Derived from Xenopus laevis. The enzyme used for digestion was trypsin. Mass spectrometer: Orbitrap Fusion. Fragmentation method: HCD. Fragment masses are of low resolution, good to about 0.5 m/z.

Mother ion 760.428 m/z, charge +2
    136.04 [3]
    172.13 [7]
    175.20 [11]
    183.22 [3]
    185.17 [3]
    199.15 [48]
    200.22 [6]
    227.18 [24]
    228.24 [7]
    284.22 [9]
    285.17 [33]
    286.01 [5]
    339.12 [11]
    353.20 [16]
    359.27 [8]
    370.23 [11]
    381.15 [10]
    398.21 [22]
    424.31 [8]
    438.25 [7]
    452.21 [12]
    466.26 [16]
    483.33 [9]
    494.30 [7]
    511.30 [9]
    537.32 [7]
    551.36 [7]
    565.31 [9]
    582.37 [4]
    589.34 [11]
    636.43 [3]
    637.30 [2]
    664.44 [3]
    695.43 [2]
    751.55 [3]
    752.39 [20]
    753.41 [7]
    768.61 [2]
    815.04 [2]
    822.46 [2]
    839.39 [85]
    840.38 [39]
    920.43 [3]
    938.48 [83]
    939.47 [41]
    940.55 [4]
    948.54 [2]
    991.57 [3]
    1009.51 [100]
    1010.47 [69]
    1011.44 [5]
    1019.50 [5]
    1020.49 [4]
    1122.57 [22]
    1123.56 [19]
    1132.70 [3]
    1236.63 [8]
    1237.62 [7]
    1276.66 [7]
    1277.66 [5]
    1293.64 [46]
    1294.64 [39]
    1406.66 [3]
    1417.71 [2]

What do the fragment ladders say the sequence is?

The precursor has m/z 760.428 and charge 2+, which gives a neutral mass of 1518.841 Da.

Starting from water plus a proton (19.018), the y series reads from the C-terminus:
y1 175.20: +156.18 = R
y3 359.27: +184.07 = a gap that could be A + L/I, or P + S
y5 589.34: +230.07 = a gap that could be D + D, or E + T, or M + V
y6 752.39: +163.05 = Y
y7 839.39: +87.00 = S
y8 938.48: +99.09 = V
y9 1009.51: +71.03 = A
y10 1122.57: +113.06 = L/I
y11 1236.63: +114.06 = N
y12 1293.64: +57.01 = G
y13 1406.66: +113.02 = L/I
Mass difference, last y ion to MH+: 113.19 = L/I

b series read N-terminus first; origin at a proton (1.007):
b2 227.18: +226.17 = a gap that could be E + P, or L/I + L/I
b3 284.22: +57.04 = G
b4 398.21: +113.99 = N
b5 511.30: +113.09 = L/I
b6 582.37: +71.07 = A
b(n) 768.61: +186.24 = a gap that could be W, or A + D, or E + G, or S + V

These steps get as far as LLGNLAVSY<gap 230.07><gap 184.07>R, leaving the gaps open. I and L are not distinguished.

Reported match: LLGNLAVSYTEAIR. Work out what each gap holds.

230.07: TE, 230.090 by calculation
184.07: AI, 184.121 by calculation
The peptide's calculated mass is 1518.841 Da.

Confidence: 99%
What each peak is: 136.04 = imm Y, 175.20 = y1, 199.15 = a2, 227.18 = b2, 284.22 = b3, 359.27 = y3, 370.23 = a4, 381.15 = b4-NH3, 398.21 = b4, 483.33 = a5, 494.30 = b5-NH3, 511.30 = b5, 565.31 = b6-NH3, 582.37 = b6, 589.34 = y5, 664.44 = b7-NH3, 752.39 = y6, 753.41 = y6+i, 768.61 = b8, 822.46 = y7-NH3, 839.39 = y7, 840.38 = y7+i, 920.43 = y8-H2O, 938.48 = y8, 939.47 = y8+i, 991.57 = y9-H2O, 1009.51 = y9, 1010.47 = y9+i, 1122.57 = y10, 1123.56 = y10+i, 1236.63 = y11, 1237.62 = y11+i, 1276.66 = y12-NH3, 1277.66 = y12-NH3+i, 1293.64 = y12, 1294.64 = y12+i, 1406.66 = y13